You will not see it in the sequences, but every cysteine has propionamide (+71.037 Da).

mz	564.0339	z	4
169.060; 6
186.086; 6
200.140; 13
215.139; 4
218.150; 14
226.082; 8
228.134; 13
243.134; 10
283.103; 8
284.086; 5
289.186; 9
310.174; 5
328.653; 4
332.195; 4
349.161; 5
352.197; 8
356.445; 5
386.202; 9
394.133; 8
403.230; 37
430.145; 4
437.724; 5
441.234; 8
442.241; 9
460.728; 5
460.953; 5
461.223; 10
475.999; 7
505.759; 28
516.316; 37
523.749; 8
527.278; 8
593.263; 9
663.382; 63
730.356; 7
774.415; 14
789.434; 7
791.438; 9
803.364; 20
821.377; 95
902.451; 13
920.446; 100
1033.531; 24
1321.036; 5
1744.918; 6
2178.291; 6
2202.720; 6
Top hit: [Acetyl]-LGEHNIDVLEGNEQFINAAK - 0.80
Observed mass: 2252.106 Da
Marked peaks: [(186.09, "internal-NA"), (200.14, "y2-H2O"), (215.14, "internal-LE-CO"), (218.15, "y2"), (228.13, "internal-NI"), (243.13, "internal-LE"), (289.19, "y3"), (332.20, "y6 2+"), (386.20, "y4-NH3"), (403.23, "y4"), (460.73, "b8 2+"), (516.32, "y5"), (593.26, "b5"), (663.38, "y6"), (774.42, "y7-NH3"), (791.44, "y7"), (803.36, "b7-H2O"), (821.38, "b7"), (920.45, "b8"), (1033.53, "b9")]

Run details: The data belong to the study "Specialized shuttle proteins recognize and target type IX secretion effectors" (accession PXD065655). The sample material stems from Flavobacterium johnsoniae. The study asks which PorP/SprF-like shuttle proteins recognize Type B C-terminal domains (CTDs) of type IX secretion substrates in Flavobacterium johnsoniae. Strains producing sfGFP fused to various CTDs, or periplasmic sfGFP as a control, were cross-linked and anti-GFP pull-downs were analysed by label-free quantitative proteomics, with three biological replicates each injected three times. Sample conditions: strain: CJ1827 (streptomycin-resistant derivative of ATCC 17061); material: cell lysate; medium: Casitone Yeast Extract (CYE); extract: anti-GFP co-immunoprecipitation after DSSO cross-linking. Peptides were generated by digestion with trypsin. MS/MS acquired on Q Exactive Plus. Fragments with a clear isotope pattern were recalculated as singly charged ions.